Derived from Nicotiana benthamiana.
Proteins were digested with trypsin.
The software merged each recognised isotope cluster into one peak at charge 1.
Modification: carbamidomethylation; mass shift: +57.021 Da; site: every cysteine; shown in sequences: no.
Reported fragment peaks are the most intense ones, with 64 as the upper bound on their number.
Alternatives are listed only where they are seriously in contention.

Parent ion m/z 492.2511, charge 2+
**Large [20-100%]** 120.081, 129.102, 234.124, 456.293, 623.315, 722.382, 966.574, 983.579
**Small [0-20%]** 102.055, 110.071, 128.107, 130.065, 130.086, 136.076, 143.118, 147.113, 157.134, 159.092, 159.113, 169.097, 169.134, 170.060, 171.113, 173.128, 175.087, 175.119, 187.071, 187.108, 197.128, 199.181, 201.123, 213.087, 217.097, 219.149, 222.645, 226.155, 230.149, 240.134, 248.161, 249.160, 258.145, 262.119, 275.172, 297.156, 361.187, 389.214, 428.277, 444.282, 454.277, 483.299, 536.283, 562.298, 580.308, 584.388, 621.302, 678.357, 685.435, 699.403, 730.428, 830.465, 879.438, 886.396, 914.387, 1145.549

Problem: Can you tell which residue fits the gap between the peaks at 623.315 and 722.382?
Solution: The step is 99.067; valine (V) has residue mass 99.068 and matches it.

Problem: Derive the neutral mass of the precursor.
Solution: Neutral mass: 982.488 Da; formula: (m/z − 1.00728) × 2.

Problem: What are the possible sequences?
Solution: NFVSFNQK
Estimated confidence: firm, 99%

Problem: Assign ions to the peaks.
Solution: 234.124 a2 | 623.315 y5 | 722.382 y6 | 129.102 y1-H2O | 120.081 imm. F | 262.119 b2 | 147.113 y1 | 536.283 y4 | 130.086 y1-NH3 | 389.214 y3 | 361.187 b3 | 258.145 y2-NH3 | 275.172 y2

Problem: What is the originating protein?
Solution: DNA (cytosine-5)-methyltransferase (met1, B1GYH0, Nicotiana sylvestris), residues 1269 to 1276 (other genes whose proteins hold it: 4).

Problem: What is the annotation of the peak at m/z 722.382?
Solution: At m/z 722.382 the ion is y6, which denotes the last 6 residues (VSFNQK), charge 1+.